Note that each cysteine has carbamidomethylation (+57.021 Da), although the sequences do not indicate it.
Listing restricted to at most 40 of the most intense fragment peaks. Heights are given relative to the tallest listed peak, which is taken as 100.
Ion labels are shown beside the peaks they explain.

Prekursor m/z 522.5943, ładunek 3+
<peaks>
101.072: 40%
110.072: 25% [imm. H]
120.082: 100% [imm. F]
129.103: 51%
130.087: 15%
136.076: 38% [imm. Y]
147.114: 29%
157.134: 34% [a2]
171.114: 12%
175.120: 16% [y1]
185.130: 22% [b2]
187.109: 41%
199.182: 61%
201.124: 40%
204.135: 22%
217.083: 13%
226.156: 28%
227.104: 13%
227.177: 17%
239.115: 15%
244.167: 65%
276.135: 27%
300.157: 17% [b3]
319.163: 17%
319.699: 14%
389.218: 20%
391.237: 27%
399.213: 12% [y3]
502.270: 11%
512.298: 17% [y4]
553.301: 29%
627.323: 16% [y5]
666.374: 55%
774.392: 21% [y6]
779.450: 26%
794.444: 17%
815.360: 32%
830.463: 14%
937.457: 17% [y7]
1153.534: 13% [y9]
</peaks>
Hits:
  LADLSEYFDIHSR: confident, 99%
Mods: none | Elemental formula: C70H104N18O23 | Monoisotopic mass: 1564.7522 Da | Precursor mass error: +5.7 ppm | Explained intensity: 32% | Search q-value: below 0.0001 | Protein's organism: Candida albicans | Neutral mass: 1564.761 Da | Stretches of unproven order: L1-A2, S5-E6, H11-S12

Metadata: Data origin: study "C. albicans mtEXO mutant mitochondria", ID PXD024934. Sample: Candida albicans. Proteolysis was carried out with trypsin. The peptide ions were fragmented by HCD; the mass spectrometer was LTQ Orbitrap Elite.